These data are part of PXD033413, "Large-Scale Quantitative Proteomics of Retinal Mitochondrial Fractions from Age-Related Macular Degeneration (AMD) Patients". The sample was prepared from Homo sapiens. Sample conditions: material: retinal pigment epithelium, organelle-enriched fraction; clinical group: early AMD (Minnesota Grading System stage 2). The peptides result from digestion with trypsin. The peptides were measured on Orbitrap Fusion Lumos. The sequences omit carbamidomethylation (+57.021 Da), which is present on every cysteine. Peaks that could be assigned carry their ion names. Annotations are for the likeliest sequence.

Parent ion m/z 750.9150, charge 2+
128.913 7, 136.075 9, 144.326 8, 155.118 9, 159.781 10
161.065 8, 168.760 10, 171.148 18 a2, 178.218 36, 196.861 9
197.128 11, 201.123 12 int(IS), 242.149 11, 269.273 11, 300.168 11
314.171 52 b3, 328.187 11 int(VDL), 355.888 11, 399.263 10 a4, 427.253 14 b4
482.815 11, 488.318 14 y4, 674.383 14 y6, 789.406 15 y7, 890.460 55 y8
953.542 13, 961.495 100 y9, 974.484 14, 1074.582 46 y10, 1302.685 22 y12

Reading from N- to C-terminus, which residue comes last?
Arginine, R.

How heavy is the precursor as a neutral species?
It is 1499.815 Da, since (m/z − 1.00728) × 2 gives that value.

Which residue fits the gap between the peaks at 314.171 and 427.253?
The gap comes to 113.082. The residue that fits is leucine or isoleucine (L/I), residue mass 113.084.

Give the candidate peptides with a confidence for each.
VVDLLATDADIISR, 99%

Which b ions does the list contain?
b3 and b4.

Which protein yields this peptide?
Adenylosuccinate synthetase isozyme 1 (ADSS1, Q8N142), residues 49 to 62.